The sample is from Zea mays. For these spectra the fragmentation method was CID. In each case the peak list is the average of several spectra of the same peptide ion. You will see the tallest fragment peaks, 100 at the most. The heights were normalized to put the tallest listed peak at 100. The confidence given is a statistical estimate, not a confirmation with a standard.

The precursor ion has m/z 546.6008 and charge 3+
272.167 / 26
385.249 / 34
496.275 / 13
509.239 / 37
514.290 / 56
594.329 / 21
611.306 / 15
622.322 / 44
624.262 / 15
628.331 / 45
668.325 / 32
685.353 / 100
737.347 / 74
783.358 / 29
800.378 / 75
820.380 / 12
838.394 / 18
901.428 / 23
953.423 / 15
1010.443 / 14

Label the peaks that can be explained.
272.167 is y2; 385.249 is y3; 514.290 is y4; 628.331 is y5; 685.353 is y6; 800.378 is y7; 901.428 is y8; 509.239 is b6; 622.322 is b7; 737.347 is b8; 838.394 is b9; 953.423 is b10; 1010.443 is b11; 496.275 is y4-H2O; 611.306 is y5-NH3; 668.325 is y6-NH3; 783.358 is y7-NH3; 820.380 is b9-H2O; 594.329 is a7

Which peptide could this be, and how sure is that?
LGHSGGLDTDGNELPR
Chance of being right: 99%
Other possibilities: none

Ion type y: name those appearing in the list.
y2, y3, y4, y5, y6, y7 and y8.

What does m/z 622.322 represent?
m/z: 622.322 | Ion: b7 | Description: the first 7 residues (LGHSGGL), charge 1+

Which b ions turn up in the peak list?
b6, b7, b8, b9, b10 and b11.